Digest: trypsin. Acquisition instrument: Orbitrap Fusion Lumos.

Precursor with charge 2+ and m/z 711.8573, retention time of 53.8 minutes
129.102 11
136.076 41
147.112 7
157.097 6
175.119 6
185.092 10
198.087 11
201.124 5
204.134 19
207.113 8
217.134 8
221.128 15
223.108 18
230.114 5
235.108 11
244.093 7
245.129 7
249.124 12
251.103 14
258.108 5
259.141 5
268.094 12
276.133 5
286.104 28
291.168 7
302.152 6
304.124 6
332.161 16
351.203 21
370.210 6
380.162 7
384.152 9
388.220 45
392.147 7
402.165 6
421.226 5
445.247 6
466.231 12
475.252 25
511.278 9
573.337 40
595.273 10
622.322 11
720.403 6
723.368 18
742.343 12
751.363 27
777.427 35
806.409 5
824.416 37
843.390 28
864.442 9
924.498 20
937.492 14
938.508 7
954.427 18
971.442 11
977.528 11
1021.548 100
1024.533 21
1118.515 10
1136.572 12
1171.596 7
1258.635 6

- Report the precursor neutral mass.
  That works out to 1421.700 Da: (m/z − 1.00728) × 2.

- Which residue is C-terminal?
  Residue: arginine (R).

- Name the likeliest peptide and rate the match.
  GTGADPFGFPTISR - high, 99%

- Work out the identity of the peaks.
  175.119: y1; 198.087: b3-H2O; 230.114: int(TGA); 244.093: int(GAD); 302.152: int(PFG); 384.152: b5-H2O; 402.165: b5; 511.278: y9++; 573.337: y5; 720.403: y6; 777.427: y7; 924.498: y8; 1021.548: y9; 1136.572: y10

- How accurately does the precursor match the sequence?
  The computed m/z is 711.8542; the error is therefore +4.3 ppm.

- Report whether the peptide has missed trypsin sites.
  None present.